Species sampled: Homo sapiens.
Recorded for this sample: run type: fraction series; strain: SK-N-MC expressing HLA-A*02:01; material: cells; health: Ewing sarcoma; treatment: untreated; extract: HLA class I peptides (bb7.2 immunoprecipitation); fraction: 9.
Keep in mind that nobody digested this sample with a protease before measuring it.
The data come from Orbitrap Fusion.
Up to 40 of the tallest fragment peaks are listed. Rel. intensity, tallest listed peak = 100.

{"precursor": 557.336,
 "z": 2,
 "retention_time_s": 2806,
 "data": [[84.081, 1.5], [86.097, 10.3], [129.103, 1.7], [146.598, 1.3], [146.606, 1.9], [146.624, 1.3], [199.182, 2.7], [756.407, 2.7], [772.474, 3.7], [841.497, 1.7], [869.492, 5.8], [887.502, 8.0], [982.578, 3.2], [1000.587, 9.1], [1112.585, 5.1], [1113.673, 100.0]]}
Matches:
#1 ILDNRKELI (prob. 55%)
#2 ILDRQTAALL (prob. 45%)
Measured neutral mass: 1112.657 Da
What each peak is, taking the likeliest candidate: K-NH3 immonium at 84.081; L/I immonium at 86.097; a2 at 199.182; y6 at 772.474; a7 at 841.497; b7 at 869.492; y7 at 887.502; b8 at 982.578; y8 at 1000.587; prec at 1113.673